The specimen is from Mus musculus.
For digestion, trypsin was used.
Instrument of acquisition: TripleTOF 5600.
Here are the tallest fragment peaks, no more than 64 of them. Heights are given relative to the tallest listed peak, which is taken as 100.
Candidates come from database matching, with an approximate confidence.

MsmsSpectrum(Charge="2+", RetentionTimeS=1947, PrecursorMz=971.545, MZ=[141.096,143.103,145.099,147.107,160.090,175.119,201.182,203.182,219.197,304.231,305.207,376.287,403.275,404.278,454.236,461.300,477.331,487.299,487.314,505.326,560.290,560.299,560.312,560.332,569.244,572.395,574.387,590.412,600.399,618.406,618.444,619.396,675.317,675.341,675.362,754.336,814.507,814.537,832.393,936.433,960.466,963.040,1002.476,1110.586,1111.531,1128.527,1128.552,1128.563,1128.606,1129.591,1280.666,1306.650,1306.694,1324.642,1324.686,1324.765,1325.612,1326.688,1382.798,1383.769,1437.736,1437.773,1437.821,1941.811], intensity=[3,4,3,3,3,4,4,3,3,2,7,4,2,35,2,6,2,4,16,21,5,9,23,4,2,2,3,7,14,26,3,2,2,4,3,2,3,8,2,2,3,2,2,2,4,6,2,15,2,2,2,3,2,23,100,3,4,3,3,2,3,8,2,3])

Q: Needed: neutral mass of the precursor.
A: A neutral mass of 1941.075 Da follows from (m/z − 1.00728) × 2.

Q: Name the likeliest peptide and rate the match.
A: (+304.21)-VTIPVPAGVEDGQTVR
How sure: 99%
Other candidates: none in contention

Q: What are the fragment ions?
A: 175.119 -> y1 | 376.287 -> a1 | 404.278 -> b1 | 477.331 -> a2 | 487.314 -> b2-H2O | 505.326 -> b2 | 560.312 -> y5 | 590.412 -> a3 | 600.399 -> b3-H2O | 618.406 -> b3 | 675.341 -> y6 | 814.537 -> b5 | 960.466 -> y9 | 963.040 -> precursor-NH3^2+ | 1111.531 -> y11-NH3 | 1128.563 -> y11 | 1306.694 -> y13-H2O | 1324.686 -> y13 | 1382.798 -> b11 | 1437.773 -> y14

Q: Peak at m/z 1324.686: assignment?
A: The identity of the m/z 1324.686 peak is y13: the last 13 residues (PVPAGVEDGQTVR), charge 1+.

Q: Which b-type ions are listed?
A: b1, b2, b3, b5 and b11.

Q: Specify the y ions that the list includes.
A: y1, y5, y6, y9, y11, y13 and y14.

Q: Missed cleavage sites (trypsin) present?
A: There are none.